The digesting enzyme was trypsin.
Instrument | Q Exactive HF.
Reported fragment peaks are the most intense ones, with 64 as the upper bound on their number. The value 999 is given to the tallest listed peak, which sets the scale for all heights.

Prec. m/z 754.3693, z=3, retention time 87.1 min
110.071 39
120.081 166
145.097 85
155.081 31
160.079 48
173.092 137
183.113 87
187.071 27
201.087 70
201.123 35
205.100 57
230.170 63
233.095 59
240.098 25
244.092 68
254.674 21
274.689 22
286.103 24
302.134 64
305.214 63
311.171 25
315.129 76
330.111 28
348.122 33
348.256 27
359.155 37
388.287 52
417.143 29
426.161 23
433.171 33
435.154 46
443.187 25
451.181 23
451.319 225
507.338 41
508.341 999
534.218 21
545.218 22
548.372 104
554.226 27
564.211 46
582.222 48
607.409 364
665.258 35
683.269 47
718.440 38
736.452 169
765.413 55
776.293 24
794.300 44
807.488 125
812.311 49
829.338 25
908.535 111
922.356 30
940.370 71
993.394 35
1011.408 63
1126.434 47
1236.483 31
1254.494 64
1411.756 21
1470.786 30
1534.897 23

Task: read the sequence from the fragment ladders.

Charge 3+ and m/z 754.3693 put the neutral mass of the precursor at 2260.086 Da.

y-ion series, C-terminus onward, starting at 19.018 (water plus a proton):
y1 451.319: +432.301 = K(+304.21)
y2 508.341: +57.022 = G
y3 607.409: +99.068 = V
y4 736.452: +129.043 = E
y5 807.488: +71.036 = A
y6 908.535: +101.047 = T
Final y -> MH+: 1352.56 = unidentified residues

b fragments, read from the N-terminus, starting with one proton (1.007):
b2 233.095: +232.088 = tentatively M + T, order unknown
b3 348.122: +115.027 = D
b4 435.154: +87.032 = S
b5 582.222: +147.068 = F
b6 683.269: +101.047 = T
b7 812.311: +129.042 = E
b8 940.370: +128.059 = Q
b9 1011.408: +71.038 = A
b10 1126.434: +115.026 = D
b11 1254.494: +128.060 = Q

Between the cleavages of b 1254.494 and y 908.535, by the precursor mass: 99.07 = V

The steps fix (232.088 Da)DSFTEQADQVTAEVGK(+304.21), where a mass stands for residues that they leave open.

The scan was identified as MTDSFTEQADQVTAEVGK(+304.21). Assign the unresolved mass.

MT weighs 232.088, for the gap of 232.088.
Calculated mass 2260.085 Da; observed 2260.086 Da.

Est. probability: 99%
Labelled peaks: 451.32 [y1], 508.34 [y2], 254.67 [y2++], 607.41 [y3], 736.45 [y4], 807.49 [y5], 908.54 [y6], 233.10 [b2], 348.12 [b3], 435.15 [b4], 582.22 [b5], 683.27 [b6], 812.31 [b7], 940.37 [b8], 1011.41 [b9], 1126.43 [b10], 1254.49 [b11], 718.44 [y4-H2O], 330.11 [b3-H2O], 417.14 [b4-H2O], 564.21 [b5-H2O], 665.26 [b6-H2O], 794.30 [b7-H2O], 922.36 [b8-H2O], 993.39 [b9-H2O], 1236.48 [b11-H2O], 205.10 [a2], 554.23 [a5], 145.10 [int(TA-CO)], 155.08 [int(TA-H2O)], 173.09 [int(TA)], 183.11 [int(VT-H2O)], 187.07 [int(AD)], 201.09 [int(AE)], 201.12 [int(VT)], 244.09 [int(DQ)], 302.13 [int(TAE)], 315.13 [int(QAD)], 359.16 [int(TEQ)], 443.19 [int(QADQ)], 451.18 [int(TDSF)], 120.08 [imm(F)], 305.21 [tag ion]